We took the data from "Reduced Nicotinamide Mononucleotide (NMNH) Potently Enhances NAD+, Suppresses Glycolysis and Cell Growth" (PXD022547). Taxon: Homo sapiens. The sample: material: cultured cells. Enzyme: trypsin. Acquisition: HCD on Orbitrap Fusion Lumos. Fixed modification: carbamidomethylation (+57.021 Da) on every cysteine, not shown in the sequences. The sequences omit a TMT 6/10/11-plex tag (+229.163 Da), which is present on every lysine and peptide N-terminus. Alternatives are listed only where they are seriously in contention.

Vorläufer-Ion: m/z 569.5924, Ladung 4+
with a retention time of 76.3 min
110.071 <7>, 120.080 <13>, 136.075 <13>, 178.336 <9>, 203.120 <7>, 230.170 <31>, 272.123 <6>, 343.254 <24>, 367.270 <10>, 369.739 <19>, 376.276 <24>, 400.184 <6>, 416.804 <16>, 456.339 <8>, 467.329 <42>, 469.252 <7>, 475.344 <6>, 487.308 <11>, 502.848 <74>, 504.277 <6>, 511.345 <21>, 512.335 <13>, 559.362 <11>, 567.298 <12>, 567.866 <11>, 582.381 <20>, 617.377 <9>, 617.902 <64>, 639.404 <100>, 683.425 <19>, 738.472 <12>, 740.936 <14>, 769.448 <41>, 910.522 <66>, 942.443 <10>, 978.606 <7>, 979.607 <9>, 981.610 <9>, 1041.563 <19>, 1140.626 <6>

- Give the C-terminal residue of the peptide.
  Lysine (K).

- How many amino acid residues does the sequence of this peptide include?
  Its length is 16 residues.

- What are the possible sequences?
  LPAAGVGDMVMATVKK
Reliability: high, 99%

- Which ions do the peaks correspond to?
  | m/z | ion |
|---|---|
| 230.170 | tag ion |
| 272.123 | int(VGD) |
| 343.254 | b1 |
| 367.270 | y2(2+) |
| 376.276 | y1 |
| 416.804 | y3(2+) |
| 467.329 | y4(2+) |
| 502.848 | y5(2+) |
| 511.345 | b3 |
| 559.362 | y6-18(2+) |
| 582.381 | b4 |
| 617.902 | y7(2+) |
| 639.404 | b5 |
| 683.425 | y8(2+) |
| 738.472 | b6 |
| 740.936 | y9(2+) |
| 769.448 | y10(2+) |
| 910.522 | b8 |
| 1041.563 | b9 |
| 1140.626 | b10 |